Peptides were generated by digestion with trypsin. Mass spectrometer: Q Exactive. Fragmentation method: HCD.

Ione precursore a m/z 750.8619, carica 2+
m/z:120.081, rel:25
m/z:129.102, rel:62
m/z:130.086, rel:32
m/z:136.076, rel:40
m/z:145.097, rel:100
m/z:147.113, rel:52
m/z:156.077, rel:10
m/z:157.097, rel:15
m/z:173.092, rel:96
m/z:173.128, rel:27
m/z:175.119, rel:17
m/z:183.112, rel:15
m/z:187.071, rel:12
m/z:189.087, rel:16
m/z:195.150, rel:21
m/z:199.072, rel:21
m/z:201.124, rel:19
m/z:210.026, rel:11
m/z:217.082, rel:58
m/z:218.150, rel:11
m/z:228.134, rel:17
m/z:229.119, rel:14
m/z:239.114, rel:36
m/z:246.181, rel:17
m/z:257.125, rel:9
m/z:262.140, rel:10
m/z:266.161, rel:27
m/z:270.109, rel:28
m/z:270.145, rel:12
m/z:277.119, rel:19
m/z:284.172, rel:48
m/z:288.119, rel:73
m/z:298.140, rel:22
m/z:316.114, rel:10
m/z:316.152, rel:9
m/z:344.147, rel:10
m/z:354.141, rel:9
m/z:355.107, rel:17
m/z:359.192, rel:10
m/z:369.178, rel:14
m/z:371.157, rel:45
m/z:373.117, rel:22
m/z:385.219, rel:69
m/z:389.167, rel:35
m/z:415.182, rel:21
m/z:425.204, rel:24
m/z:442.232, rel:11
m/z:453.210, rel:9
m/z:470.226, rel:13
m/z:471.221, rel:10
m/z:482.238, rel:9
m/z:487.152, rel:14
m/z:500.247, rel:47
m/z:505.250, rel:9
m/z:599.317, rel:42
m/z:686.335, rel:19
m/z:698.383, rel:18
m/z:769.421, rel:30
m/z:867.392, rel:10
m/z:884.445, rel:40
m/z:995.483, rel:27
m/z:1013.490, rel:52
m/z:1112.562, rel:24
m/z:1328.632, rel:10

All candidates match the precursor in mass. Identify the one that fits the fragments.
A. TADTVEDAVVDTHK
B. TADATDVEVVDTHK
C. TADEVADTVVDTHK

(A)

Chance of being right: 99%
Annotated peaks:
ion	m/z
y1+	147.113
y2+	284.172
y3+	385.219
y4+	500.247
y5+	599.317
y6+	698.383
y7+	769.421
y8+	884.445
y9+	1013.490
y10+	1112.562
y12+	1328.632
b2+	173.092
b3+	288.119
b4+	389.167
y1-H2O+	129.102
y1-NH3+	130.086
y2-H2O+	266.161
y4-H2O+	482.238
y9-H2O+	995.483
b3-H2O+	270.109
b4-H2O+	371.157
b5-H2O+	470.226
a2+	145.097
internal TV-CO	173.128
internal TV-H2O	183.112
internal AD	187.071
internal DT-CO	189.087
internal DT-H2O	199.072
internal TV	201.124
internal DT	217.082
internal VE	229.119
internal TH	239.114
internal DTV-H2O	298.140
internal EDA	316.114
internal DTV	316.152
internal VED	344.147
internal DTH	354.141
internal VEDA	415.182
internal VDTH	453.210